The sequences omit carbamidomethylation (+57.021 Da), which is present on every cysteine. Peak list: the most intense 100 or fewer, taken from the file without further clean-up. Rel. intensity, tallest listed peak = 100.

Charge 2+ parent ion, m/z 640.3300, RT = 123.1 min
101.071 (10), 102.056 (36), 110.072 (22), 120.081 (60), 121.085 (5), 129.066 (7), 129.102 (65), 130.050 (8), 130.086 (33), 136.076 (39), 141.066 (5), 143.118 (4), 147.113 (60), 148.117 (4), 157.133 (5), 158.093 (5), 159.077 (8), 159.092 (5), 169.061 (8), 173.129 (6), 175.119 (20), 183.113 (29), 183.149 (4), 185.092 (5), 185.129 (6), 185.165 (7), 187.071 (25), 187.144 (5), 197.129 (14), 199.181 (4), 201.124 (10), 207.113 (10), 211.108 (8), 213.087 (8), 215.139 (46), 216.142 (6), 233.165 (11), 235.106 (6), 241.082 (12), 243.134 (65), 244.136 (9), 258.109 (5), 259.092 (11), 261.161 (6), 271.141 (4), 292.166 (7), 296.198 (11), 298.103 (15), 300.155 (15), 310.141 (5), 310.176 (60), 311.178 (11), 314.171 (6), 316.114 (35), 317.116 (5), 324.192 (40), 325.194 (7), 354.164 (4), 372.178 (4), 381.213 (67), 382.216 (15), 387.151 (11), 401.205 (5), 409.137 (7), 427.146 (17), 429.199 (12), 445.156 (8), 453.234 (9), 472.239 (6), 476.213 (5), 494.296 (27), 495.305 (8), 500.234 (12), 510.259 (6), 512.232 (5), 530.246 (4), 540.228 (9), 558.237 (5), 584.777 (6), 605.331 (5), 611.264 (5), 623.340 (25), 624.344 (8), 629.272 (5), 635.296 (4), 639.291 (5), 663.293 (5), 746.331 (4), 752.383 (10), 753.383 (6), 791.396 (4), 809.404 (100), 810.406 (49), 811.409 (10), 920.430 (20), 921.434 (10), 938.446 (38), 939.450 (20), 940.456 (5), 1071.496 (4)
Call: QVLEGEEIAYK as its M+1 isotope
Reliability: 75%
Alternatives: Q(+0.98)VLEGEEIAYK [15%]
A deamidated peptide is hard to tell from a heavier isotope of the unmodified one.
Taxon: Homo sapiens
Peak annotations for the first candidate:
  147.113 y1
  310.176 y2
  381.213 y3
  494.296 y4
  623.340 y5
  752.383 y6
  809.404 y7
  938.446 y8
  129.102 y1-H2O
  130.086 y1-NH3
  292.166 y2-H2O
  605.331 y5-H2O
  791.396 y7-H2O
  920.430 y8-H2O
  211.108 b2-NH3
  324.192 b3-NH3
  453.234 b4-NH3
  510.259 b5-NH3
  101.071 a1
  157.133 int IA-CO
  159.077 int EG-CO
  169.061 int EG-H2O
  185.129 int IA
  187.071 int EG
  207.113 int AY-CO
  215.139 int LE-CO
  235.106 int AY
  241.082 int EE-H2O
  243.134 int LE
  259.092 int EE
  298.103 int EGE-H2O
  300.155 int LEG
  314.171 int EIA
  316.114 int EGE
  354.164 int EEI-H2O
  372.178 int EEI
  429.199 int LEGE
  445.156 int EGEE
  102.056 imm. E
  136.076 imm. Y
  148.117 y1 isotope
  216.142 int LE-CO isotope
  244.136 int LE isotope
  311.178 y2 isotope
  317.116 int EGE isotope
  325.194 b3-NH3 isotope
  382.216 y3 isotope
  624.344 y5 isotope
  753.383 y6 isotope
  810.406 y7 isotope
  811.409 y7 2nd isotope
  921.434 y8-H2O isotope
  939.450 y8 isotope
  940.456 y8 2nd isotope

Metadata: Sample species: Homo sapiens. Conditions of this sample: material: peripheral blood mononuclear cells; treatment: inflammatory stimulation; extract: nuclear proteins; method: Q Exactive LC-MS/MS. Enzyme used for proteolysis: trypsin. Fragmentation | HCD.